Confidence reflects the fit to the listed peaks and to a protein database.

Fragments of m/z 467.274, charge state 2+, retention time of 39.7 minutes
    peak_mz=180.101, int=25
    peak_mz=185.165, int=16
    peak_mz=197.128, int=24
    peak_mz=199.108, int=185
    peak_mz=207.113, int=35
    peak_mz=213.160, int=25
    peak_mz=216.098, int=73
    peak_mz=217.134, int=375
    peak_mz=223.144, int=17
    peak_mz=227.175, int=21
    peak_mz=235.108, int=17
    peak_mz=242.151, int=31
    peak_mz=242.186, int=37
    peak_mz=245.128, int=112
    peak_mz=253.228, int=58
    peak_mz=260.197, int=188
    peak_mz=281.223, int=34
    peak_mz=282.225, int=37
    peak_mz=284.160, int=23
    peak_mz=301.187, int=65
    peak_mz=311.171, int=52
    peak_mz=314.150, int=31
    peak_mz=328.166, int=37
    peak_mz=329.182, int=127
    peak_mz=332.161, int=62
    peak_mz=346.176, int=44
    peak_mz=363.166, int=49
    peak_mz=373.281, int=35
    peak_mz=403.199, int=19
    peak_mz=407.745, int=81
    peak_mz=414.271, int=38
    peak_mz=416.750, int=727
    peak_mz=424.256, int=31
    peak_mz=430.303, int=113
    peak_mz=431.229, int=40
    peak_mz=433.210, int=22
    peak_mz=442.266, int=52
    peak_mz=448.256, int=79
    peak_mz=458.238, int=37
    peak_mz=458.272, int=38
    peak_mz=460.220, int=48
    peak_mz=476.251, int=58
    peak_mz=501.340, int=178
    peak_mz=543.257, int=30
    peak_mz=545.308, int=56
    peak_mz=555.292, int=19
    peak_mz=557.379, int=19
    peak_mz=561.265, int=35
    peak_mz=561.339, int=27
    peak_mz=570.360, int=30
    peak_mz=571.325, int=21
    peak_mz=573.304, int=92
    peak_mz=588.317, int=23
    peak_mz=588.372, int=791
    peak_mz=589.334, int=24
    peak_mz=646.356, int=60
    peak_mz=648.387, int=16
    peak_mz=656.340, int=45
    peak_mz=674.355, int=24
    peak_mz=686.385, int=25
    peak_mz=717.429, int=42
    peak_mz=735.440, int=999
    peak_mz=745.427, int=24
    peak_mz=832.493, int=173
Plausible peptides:
#1 TPFSAGLLK, 99%
PTMs: none
Elemental formula: C44H72N10O12
Monoisotopic mass: 932.5331 Da
Explained intensity: 84%
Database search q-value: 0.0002
Protein match: Magnesium-chelatase, subunit D/I family (CT0420, Q8KFA7)
Species: Chlorobaculum tepidum
Fragment annotation: 199.108 [b2+], 207.113 [FS-CO internal], 216.098 [SAG internal], 217.134 [PF-CO internal], 227.175 [LL internal], 235.108 [FS internal], 242.151 [AGL internal], 242.186 [y2-H2O+], 245.128 [PF internal], 260.197 [y2+], 314.150 [PFS-H2O internal], 328.166 [b3-H2O+], 329.182 [SAGL internal], 332.161 [PFS internal], 346.176 [b3+], 363.166 [FSAG internal], 373.281 [y3+], 403.199 [PFSA internal], 407.745 [y8-H2O++], 416.750 [y8++], 430.303 [y4+], 433.210 [b4+], 458.272 [p-H2O++], 460.220 [PFSAG internal], 501.340 [y5+], 543.257 [b6-H2O+], 561.265 [b6+], 570.360 [y6-H2O+], 573.304 [PFSAGL internal], 588.372 [y6+], 646.356 [a7+], 656.340 [b7-H2O+], 674.355 [b7+], 717.429 [y7-H2O+], 735.440 [y7+], 832.493 [y8+]

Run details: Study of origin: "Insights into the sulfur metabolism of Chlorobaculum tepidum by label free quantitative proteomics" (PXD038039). Sample: Chlorobaculum tepidum TLS. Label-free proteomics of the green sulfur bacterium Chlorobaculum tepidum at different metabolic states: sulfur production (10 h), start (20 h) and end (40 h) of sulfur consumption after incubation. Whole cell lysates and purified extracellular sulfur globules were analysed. Lysis in S-TRAP buffer, TCEP/IAA, S-TRAP digestion, C18 desalting; nanoLC (C18, 45 min gradient for globules, 180 min for cells) on Orbitrap Fusion Lumos, DDA, HCD. The sample: material: extracellular sulfur globules; time: 40 hours post incubation. Digestion protease: trypsin. Precursors were fragmented using HCD.